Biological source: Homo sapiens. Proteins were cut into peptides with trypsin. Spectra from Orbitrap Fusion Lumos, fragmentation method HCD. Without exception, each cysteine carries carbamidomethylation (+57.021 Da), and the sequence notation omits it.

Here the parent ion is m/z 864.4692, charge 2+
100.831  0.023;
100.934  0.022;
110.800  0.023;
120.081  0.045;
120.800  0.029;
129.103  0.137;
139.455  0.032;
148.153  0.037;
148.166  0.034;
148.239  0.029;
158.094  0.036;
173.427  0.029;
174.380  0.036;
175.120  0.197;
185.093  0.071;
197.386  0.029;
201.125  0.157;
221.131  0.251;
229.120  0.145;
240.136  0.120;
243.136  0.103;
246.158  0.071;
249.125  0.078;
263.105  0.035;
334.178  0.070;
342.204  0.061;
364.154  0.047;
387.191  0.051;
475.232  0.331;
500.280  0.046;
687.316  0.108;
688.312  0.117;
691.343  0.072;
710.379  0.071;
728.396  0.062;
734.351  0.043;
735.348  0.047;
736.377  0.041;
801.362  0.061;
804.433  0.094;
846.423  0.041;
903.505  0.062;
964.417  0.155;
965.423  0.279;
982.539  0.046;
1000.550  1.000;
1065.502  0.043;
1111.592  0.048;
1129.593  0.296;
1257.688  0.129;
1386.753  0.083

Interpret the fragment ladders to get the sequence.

The precursor ion at m/z 864.4692 carries charge 2+, so its neutral mass is 1726.924 Da.

y ladder from the C-terminus, baseline water + proton = 19.018:
y1 175.120: +156.102 = R
y2 246.158: +71.038 = A
y 691.343: +445.185 = a stretch that the mass alone does not identify
y 804.433: +113.090 = L/I
y 903.505: +99.072 = V
y 1000.550: +97.045 = P
y 1129.593: +129.043 = a mass that would fit E
y 1257.688: +128.095 = K
Taking the last y ion from MH+ leaves 470.24 = a stretch that the mass alone does not identify

b series, N-terminal residue first, counted from a proton (1.007):
b2 229.120: +228.113 = perhaps D + L/I, or E + V, or M + P (order unknown)
b3 342.204: +113.084 = L/I
b 728.396: +386.192 = a stretch that the mass alone does not identify

Between the cleavages of b 342.204 and y 1257.688, by the precursor mass: 129.05 = E

Combined: [228.113 Da]LEK[129.043 Da]PVL[445.185 Da]AR. These steps give only the mass of each gap. Any L could be I.

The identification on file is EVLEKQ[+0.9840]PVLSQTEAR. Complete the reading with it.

228.113 = EV (calculated 228.111)
129.043 = Q[+0.9840] (calculated 129.043)
445.185 = SQTE (calculated 445.181)
Peptide mass: 1726.910 Da (calculated).

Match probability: 99%
Assignments: 175.120 y1, 246.158 y2, 691.343 y6, 804.433 y7, 903.505 y8, 1000.550 y9, 1129.593 y10, 1257.688 y11, 229.120 b2, 342.204 b3, 728.396 b6, 158.094 y1-NH3, 982.539 y9-H2O, 1111.592 y10-H2O, 710.379 b6-H2O, 201.125 a2, 243.136 int. LE, 387.191 int. EKQ[+0.9840]